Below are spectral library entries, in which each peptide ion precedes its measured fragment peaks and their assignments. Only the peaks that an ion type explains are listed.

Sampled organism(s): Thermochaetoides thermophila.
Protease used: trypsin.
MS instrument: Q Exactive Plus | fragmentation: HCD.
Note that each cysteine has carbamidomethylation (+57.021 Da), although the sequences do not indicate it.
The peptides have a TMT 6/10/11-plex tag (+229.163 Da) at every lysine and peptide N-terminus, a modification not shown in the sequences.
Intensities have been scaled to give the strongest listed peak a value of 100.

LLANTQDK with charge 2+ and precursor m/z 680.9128
230.1696 100 intact tag
315.2581 20 a1+
343.2531 52 b1+
376.2745 78 y1+
428.3422 7 a2+
456.3372 42 b2+
473.2888 3 y2-H2O+
491.2997 10 y2+
499.3776 3 a3+
527.3746 25 b3+
601.3466 2 y3-H2O+
602.3379 3 y3-NH3+
619.3585 15 y3+
641.4169 18 b4+
671.9061 13 precursor-H2O++
672.4016 37 precursor-NH3++
714.4688 2 a5+
720.4080 21 y4+
742.4642 10 b5+
817.4298 6 y5-NH3+
834.4517 30 y5+
870.5249 6 b6+
888.4636 2 y6-NH3+
889.4600 2 y6-NH3+ iso1
905.4872 45 y6+
968.5270 4 b7-NH3+
985.5494 46 b7+
1018.5707 46 y7+
Conf.: confident

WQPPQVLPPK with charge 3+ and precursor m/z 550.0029
159.0911 1 immonium W
183.1484 2 internal LP-CO
195.1126 2 internal PP
211.1435 1 internal LP
226.1181 3 internal QP
230.1696 9 intact tag
237.1672 5 y2++
285.6935 28 y3++
323.1703 17 internal QPP
359.2489 1 y1-NH3+
376.2745 58 y1+
416.2481 6 b1+
422.2385 7 internal PPQV
473.3270 56 y2+
516.3121 2 a2+
527.2816 1 b2-NH3+
535.3231 3 internal PPQVL
544.3064 91 b2+
552.3683 4 y3-H2O+
570.3798 100 y3+
641.3583 4 b3+
683.4643 8 y4+
782.5300 2 y5+
838.4758 5 a5+
866.4704 56 b5+
937.5452 5 a6+
948.5065 1 b6-NH3+
965.5388 26 b6+
1078.6244 6 b7+
Conf.: confident

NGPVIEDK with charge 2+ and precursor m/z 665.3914
230.1696 100 intact tag
316.2173 6 a1+
344.2119 24 b1+
373.2399 3 a2+
376.2744 73 y1+
401.2336 17 b2+
491.3015 14 y2+
498.2851 3 b3+
569.3581 6 a4+
597.3547 16 b4+
620.3433 20 y3+
656.3870 9 precursor-H2O++
656.8817 44 precursor-NH3++
682.4442 5 a5+
710.4373 13 b5+
733.4252 15 y4+
839.4810 12 b6+
929.5486 19 y6+
937.4829 4 b7-NH3+
954.5084 35 b7+
986.5711 29 y7+
Conf.: confident

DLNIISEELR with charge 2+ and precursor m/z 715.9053
112.0867 4 immonium R-NH3
157.1082 2 y1-H2O+
158.0921 12 y1-NH3+
175.1186 63 y1+
217.0815 6 internal SE
228.1344 3 internal LN
230.1696 26 intact tag
259.0918 2 internal EE
271.1757 18 y2-NH3+
288.2021 100 y2+
341.2177 4 internal LNI
345.1961 58 b1+
346.1234 11 internal SEE
400.2182 4 y3-NH3+
417.2446 27 y3+
430.2852 11 a2+
458.2805 21 b2+
459.2082 5 internal ISEE
529.2604 2 y4-NH3+
544.3279 3 a3+
546.2878 6 y4+
572.3232 72 b3+
616.2917 5 y5-NH3+
633.3196 20 y5+
657.4123 23 a4+
685.4073 94 b4+
706.9005 32 precursor-H2O++
707.3961 51 precursor-NH3++
729.3798 3 y6-NH3+
746.4037 28 y6+
770.4987 5 a5+
781.4661 2 b5-NH3+
798.4910 61 b5+
859.4871 19 y7+
867.5127 12 b6-H2O+
885.5239 24 b6+
956.5052 7 y8-NH3+
973.5300 33 y8+
986.5737 6 a7+
996.5571 14 b7-H2O+
1014.5662 37 b7+
1068.6047 2 y9-H2O+
1086.6141 63 y9+
1115.6136 11 a8+
1125.5966 3 b8-H2O+
1126.5822 5 b8-NH3+
1143.6078 77 b8+
1228.6943 2 a9+
1256.6833 16 b9+
Conf.: confident